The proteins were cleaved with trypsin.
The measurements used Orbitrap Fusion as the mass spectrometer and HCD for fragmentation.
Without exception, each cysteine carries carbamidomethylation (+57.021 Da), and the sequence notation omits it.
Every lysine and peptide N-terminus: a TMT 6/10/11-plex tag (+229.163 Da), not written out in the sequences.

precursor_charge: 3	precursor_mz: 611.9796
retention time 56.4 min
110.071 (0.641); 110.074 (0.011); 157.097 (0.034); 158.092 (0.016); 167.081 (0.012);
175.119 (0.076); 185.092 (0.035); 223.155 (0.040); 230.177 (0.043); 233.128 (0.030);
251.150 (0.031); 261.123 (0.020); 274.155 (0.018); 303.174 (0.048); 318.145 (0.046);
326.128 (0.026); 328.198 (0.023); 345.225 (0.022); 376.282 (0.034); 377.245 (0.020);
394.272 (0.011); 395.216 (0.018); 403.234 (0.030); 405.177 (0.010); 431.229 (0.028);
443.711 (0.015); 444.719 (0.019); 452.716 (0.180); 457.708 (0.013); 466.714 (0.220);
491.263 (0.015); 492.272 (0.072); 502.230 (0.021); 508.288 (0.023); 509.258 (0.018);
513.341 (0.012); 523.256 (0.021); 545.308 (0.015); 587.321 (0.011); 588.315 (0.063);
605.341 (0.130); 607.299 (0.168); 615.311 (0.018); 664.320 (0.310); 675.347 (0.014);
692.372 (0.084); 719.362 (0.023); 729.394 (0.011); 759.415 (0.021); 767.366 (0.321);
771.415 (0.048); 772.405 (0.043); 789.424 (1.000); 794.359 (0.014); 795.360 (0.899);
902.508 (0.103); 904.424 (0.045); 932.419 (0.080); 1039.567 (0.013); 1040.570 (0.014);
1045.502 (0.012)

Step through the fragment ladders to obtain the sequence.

From precursor m/z 611.9796 and charge 3+, the neutral mass comes to 1832.917 Da.

y series, read from the C-terminus, starting from water plus a proton (19.018):
y1 175.119: +156.101 = R
y3 345.225: +170.106 = a gap (could be A + V, or G + L/I, in either order)
y4 508.288: +163.063 = Y
y5 605.341: +97.053 = P
y6 692.372: +87.031 = S
y7 789.424: +97.052 = P
y8 902.508: +113.084 = L/I
y9 1039.567: +137.059 = H
Taking the last y ion from MH+ leaves 794.36 = an unresolved gap

Start at 1.007 (a proton) and follow the b series from the N-terminus:
b2 492.272: +491.265 = a gap (could be D + F, after taking off the terminal +229.16, in either order)
b3 607.299: +115.027 = D
b4 664.320: +57.021 = G
b5 795.360: +131.040 = M
b6 932.419: +137.059 = H
b7 1045.502: +113.083 = L/I

From these steps alone: {491.265}DGMHLPSPY{170.106}R. Read L as L or I.

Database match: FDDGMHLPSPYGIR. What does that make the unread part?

491.265 = [+229.1629]-FD (calculated 491.258)
170.106 = GI (calculated 170.106)
Calculated mass 1832.908 Da; observed 1832.917 Da.

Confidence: confident, 99%
Marked peaks: 175.12 y1; 345.23 y3; 508.29 y4; 605.34 y5; 303.17 y5 2+; 692.37 y6; 789.42 y7; 395.22 y7 2+; 902.51 y8; 1039.57 y9; 492.27 b2; 607.30 b3; 664.32 b4; 795.36 b5; 932.42 b6; 466.71 b6 2+; 1045.50 b7; 523.26 b7 2+; 158.09 y1-NH3; 328.20 y3-NH3; 491.26 y4-NH3; 588.32 y5-NH3; 675.35 y6-NH3; 771.42 y7-H2O; 772.41 y7-NH3; 457.71 b6-H2O 2+; 904.42 a6; 157.10 int PS-CO; 167.08 int PS-H2O; 185.09 int PS; 223.16 int HL-CO; 233.13 int PY-CO; 251.15 int HL; 261.12 int PY; 318.15 int PYG; 326.13 int GMH; 405.18 int SPYG; 431.23 int PYGI; 502.23 int PSPYG; 615.31 int PSPYGI; 110.07 imm. H; 1040.57 y9 isotope